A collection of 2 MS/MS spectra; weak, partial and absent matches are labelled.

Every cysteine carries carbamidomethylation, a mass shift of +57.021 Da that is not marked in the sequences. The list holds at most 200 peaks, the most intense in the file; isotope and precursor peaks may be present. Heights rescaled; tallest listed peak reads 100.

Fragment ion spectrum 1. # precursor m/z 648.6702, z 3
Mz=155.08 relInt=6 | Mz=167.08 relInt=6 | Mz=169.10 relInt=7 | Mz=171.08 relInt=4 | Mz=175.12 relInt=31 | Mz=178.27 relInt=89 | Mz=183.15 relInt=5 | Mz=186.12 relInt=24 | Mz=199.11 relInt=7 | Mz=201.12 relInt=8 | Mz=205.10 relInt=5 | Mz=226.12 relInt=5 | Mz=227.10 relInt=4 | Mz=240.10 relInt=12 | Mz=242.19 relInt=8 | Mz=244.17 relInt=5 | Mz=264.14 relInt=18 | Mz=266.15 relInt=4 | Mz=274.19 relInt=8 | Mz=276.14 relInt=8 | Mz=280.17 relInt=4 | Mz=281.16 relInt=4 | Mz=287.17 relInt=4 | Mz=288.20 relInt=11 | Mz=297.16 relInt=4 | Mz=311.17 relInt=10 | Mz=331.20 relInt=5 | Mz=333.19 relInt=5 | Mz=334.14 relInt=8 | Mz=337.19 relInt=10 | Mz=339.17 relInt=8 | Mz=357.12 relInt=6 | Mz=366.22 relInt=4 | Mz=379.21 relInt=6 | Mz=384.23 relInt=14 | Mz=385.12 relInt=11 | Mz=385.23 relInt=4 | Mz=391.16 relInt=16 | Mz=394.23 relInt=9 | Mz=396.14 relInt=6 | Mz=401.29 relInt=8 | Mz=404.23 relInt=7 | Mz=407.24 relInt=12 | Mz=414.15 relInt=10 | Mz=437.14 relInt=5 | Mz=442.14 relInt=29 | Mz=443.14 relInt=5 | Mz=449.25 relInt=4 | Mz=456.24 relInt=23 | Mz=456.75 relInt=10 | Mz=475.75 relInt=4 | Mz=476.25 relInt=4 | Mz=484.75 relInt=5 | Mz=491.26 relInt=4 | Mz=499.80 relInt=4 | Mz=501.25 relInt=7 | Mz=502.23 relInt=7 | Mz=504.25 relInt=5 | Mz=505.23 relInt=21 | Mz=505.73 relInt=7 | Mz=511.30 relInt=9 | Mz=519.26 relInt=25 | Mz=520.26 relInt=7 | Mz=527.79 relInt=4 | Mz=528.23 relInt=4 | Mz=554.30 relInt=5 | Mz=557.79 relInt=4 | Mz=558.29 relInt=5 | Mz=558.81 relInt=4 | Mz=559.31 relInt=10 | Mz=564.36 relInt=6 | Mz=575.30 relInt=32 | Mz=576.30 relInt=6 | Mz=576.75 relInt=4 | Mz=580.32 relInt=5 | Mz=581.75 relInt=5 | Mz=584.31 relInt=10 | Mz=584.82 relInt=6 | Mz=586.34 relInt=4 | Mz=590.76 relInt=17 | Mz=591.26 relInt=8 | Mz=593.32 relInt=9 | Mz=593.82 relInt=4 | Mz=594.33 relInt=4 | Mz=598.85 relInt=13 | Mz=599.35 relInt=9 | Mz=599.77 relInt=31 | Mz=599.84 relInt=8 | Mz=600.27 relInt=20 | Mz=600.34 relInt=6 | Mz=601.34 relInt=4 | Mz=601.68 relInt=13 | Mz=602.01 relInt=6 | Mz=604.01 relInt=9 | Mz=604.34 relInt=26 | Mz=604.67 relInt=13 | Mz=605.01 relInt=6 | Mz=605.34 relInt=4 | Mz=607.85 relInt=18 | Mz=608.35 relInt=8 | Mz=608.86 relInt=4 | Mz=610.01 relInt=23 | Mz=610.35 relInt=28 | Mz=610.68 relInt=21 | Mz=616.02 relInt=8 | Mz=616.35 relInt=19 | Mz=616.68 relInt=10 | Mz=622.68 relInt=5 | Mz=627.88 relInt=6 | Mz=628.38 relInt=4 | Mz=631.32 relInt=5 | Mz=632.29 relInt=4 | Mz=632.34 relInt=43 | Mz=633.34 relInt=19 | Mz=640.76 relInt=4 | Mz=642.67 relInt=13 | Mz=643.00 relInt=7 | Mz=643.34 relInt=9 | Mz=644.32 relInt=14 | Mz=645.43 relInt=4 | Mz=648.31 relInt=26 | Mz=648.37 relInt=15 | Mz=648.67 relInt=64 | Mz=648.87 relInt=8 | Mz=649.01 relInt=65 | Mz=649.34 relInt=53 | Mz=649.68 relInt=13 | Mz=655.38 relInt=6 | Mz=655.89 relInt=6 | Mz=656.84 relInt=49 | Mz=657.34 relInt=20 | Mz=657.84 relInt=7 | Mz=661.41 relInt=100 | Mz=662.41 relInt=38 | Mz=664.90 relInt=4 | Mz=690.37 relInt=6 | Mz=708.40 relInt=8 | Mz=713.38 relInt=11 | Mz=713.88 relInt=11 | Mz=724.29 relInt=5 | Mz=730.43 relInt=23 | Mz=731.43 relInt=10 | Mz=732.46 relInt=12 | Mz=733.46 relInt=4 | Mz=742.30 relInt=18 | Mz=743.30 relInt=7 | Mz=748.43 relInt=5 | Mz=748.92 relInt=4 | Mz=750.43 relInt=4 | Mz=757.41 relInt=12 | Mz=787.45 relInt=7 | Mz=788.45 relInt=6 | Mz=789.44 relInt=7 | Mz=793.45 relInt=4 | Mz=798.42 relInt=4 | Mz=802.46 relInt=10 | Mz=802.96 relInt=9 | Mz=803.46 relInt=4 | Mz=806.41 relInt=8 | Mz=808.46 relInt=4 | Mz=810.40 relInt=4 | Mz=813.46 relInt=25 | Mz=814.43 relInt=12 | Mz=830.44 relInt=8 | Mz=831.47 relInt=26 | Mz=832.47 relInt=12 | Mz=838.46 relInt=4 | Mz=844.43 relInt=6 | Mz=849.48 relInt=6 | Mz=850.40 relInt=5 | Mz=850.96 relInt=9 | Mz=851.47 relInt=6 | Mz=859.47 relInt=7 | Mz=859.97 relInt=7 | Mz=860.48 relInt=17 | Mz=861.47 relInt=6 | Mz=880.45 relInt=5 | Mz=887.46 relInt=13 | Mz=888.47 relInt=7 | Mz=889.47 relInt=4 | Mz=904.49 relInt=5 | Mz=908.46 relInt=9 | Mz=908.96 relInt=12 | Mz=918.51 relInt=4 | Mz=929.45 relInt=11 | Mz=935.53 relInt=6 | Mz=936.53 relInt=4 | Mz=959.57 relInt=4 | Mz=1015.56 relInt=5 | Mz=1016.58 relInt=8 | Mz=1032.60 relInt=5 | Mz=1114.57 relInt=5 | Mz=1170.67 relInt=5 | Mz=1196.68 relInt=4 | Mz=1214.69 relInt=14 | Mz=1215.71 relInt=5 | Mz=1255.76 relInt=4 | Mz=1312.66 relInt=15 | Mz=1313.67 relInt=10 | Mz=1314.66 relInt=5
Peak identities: 175.12 is y1 | 288.20 is y2 | 401.29 is y3 | 564.36 is y4 | 661.41 is y5 | 331.20 is y5^2 | 929.45 is y7 | 1114.57 is y9 | 557.79 is y9^2 | 1312.66 is y11 | 656.84 is y11^2 | 713.38 is y12^2 | 806.41 is y14^2 | 908.46 is y16^2 | 186.12 is b2 | 333.19 is b3 | 404.23 is b4 | 519.26 is b5 | 632.34 is b6 | 830.44 is b8 | 887.46 is b9 | 1015.56 is b10 | 558.81 is b11^2 | 730.43 is y6-H3PO4 | 810.40 is y6-H2O | 831.47 is y7-H3PO4 | 959.57 is y8-H3PO4 | 1214.69 is y11-H3PO4 | 607.85 is y11-H3PO4^2 | 859.47 is y16-H3PO4^2 | 169.10 is b2-NH3 | 501.25 is b5-H2O | 502.23 is b5-NH3 | 593.32 is b12-H3PO4^2 | 491.26 is a5 | 604.34 is a6 | 802.46 is a8 | 642.67 is parent-H2O^3 | 648.67 is parent^3 | 199.11 is internal PT | 205.10 is internal GF | 276.14 is internal GFA | 287.17 is internal TGK | 334.14 is internal FAD | 384.23 is internal PTGK | 391.16 is internal GFAD | 385.23 is internal PTGK iso1 | 520.26 is b5 iso1 | 558.29 is y9^2 iso1 | 593.82 is b12-H3PO4^2 iso1 | 594.33 is b12-H3PO4^2 iso2 | 605.34 is a6 iso1 | 608.35 is y11-H3PO4^2 iso1 | 608.86 is y11-H3PO4^2 iso2 | 633.34 is b6 iso1 | 643.00 is parent-H2O^3 iso1 | 643.34 is parent-H2O^3 iso2 | 649.01 is parent^3 iso1 | 649.34 is parent^3 iso2 | 649.68 is parent^3 iso3 | 657.34 is y11^2 iso1 | 657.84 is y11^2 iso2 | 662.41 is y5 iso1 | 713.88 is y12^2 iso1 | 731.43 is y6-H3PO4 iso1 | 803.46 is a8 iso1 | 832.47 is y7-H3PO4 iso1 | 859.97 is y16-H3PO4^2 iso1 | 888.47 is b9 iso1 | 889.47 is b9 iso2 | 908.96 is y16^2 iso1 | 1215.71 is y11-H3PO4 iso1 | 1313.67 is y11 iso1 | 1314.66 is y11 iso2
ID: KGFADIPTGKTS[+79.9663]PYILR, confident, 98%
Mods: phosphorylation on S12
Theoretical neutral mass: 1942.9918 Da
Explained intensity: 48%
Precursor neutral mass: 1942.989 Da
Residues the ladder does not order: P7-T8

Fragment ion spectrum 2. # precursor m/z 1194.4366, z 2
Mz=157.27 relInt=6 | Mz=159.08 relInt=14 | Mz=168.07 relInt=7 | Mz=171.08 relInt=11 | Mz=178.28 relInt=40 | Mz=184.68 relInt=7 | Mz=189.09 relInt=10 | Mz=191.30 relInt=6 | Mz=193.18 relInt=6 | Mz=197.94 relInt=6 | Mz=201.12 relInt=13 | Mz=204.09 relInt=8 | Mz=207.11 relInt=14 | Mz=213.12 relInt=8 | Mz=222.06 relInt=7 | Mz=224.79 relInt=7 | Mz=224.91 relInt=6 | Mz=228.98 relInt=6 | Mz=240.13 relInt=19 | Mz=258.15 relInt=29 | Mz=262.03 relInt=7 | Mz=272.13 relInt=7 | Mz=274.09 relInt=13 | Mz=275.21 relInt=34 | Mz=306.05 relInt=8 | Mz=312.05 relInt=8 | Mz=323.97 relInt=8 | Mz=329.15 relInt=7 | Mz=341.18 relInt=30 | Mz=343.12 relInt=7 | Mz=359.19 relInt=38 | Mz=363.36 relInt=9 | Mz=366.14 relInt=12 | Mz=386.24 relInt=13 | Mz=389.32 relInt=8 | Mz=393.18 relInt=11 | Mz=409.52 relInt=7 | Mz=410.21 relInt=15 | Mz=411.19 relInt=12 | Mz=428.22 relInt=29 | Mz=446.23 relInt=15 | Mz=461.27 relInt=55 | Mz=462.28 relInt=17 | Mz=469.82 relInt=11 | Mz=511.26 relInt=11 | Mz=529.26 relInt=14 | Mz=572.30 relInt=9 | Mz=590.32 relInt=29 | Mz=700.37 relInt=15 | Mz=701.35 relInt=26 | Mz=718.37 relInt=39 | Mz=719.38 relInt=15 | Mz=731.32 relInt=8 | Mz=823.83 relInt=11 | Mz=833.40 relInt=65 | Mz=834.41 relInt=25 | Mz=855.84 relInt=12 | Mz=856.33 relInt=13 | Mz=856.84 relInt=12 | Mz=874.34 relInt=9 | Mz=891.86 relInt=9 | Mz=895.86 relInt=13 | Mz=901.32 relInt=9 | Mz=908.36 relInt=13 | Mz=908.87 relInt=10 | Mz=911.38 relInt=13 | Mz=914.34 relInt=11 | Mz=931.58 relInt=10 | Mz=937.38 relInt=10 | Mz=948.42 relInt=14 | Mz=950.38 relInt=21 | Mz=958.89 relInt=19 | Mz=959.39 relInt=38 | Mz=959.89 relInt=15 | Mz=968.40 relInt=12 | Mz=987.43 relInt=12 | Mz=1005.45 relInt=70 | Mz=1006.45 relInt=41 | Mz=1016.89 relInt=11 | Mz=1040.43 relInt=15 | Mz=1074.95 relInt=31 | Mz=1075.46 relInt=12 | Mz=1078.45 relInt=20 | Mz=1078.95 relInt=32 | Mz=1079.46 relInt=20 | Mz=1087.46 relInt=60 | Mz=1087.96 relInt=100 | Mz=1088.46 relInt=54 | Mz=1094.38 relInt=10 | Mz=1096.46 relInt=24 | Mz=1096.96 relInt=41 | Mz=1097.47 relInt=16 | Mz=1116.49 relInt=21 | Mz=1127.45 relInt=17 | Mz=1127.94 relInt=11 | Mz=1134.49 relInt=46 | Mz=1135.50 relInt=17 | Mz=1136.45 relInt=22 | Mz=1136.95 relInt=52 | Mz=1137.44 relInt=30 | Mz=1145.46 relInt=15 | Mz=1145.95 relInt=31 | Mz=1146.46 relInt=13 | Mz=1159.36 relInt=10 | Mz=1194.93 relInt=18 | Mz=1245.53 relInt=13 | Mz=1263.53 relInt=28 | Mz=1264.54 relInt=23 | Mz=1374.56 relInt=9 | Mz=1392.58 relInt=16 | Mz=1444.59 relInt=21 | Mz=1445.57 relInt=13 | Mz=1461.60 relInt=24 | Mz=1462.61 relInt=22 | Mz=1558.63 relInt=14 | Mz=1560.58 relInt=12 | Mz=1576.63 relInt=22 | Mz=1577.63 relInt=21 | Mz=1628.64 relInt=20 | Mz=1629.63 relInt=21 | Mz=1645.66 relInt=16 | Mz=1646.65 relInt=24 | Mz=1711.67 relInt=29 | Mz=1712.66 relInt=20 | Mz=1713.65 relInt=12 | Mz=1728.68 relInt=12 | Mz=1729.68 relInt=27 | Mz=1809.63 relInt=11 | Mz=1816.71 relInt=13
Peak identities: 275.21 is y2 | 461.27 is y4 | 590.32 is y5 | 718.37 is y6 | 833.40 is y7 | 948.42 is y8 | 1005.45 is y9 | 1134.49 is y10 | 1263.53 is y11 | 1392.58 is y12 | 159.08 is b2 | 258.15 is b3 | 359.19 is b4 | 446.23 is b5 | 386.24 is y3-H2O | 572.30 is y5-H2O | 700.37 is y6-H2O | 701.35 is y6-NH3 | 987.43 is y9-H2O | 1116.49 is y10-H2O | 1245.53 is y11-H2O | 1461.60 is y13-H3PO4 | 1576.63 is y14-H3PO4 | 1016.89 is y18-H3PO4^2 | 240.13 is b3-H2O | 341.18 is b4-H2O | 428.22 is b5-H2O | 529.26 is b6-H2O | 731.32 is b8-H3PO4 | 1145.46 is parent-H3PO4^2 | 171.08 is internal TS-H2O | 189.09 is internal TS | 201.12 is internal VT | 462.28 is y4 iso1 | 719.38 is y6 iso1 | 834.41 is y7 iso1 | 1006.45 is y9 iso1 | 1135.50 is y10 iso1 | 1145.95 is parent-H3PO4^2 iso1 | 1146.46 is parent-H3PO4^2 iso2 | 1264.54 is y11 iso1 | 1462.61 is y13-H3PO4 iso1 | 1577.63 is y14-H3PO4 iso1
ID: TGVTSTS[+79.9663]DS[+79.9663]EEEGDDQEGEKK, tentative, 50%; TGVTST[+79.9663]SDS[+79.9663]EEEGDDQEGEKK, doubtful, 35%; TGVTS[+79.9663]TSDS[+79.9663]EEEGDDQEGEKK, doubtful, 10%
Too few site-determining ions to place the modification firmly.
Precursor neutral mass: 2386.859 Da

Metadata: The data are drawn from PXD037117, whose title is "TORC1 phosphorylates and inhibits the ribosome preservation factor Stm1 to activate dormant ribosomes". The study's record names Saccharomyces cerevisiae and Homo sapiens. Instrument: Orbitrap Fusion Lumos.